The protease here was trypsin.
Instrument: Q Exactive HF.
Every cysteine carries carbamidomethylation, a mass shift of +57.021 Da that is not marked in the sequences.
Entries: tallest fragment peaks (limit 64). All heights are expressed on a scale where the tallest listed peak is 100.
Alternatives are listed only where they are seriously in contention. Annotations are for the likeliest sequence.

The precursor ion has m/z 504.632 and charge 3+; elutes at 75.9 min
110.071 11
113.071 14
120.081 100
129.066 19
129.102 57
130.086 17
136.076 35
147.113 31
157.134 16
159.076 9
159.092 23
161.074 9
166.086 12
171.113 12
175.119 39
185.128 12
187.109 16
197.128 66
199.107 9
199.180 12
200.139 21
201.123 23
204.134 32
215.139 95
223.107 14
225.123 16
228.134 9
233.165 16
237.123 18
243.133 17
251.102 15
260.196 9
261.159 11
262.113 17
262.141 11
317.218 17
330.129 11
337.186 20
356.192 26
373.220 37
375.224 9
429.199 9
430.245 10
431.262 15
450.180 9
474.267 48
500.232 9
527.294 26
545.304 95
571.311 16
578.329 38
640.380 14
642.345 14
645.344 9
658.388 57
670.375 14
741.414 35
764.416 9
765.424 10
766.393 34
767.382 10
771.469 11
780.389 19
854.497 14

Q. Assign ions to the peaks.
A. 175.119 -> y1 +R, 373.220 -> y3 +PT, 474.267 -> y4 +T, 545.304 -> y5 +A, 658.388 -> y6 +L, 771.469 -> y7 +I, 571.311 -> b5, 670.375 -> b6 +V, 741.414 -> b7 +A, 854.497 -> b8 +I, 356.192 -> y3-NH3, 527.294 -> y5-H2O, 640.380 -> y6-H2O, 330.129 -> int DVD, 429.199 -> int DVDV

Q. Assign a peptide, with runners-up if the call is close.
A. LKDVDVAILATPTR
ID confidence: secure
Close rivals: -

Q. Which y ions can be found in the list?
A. y1, y3, y4, y5, y6 and y7.

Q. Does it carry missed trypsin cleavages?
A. The enzyme failed to cut after K2, giving a count of 1.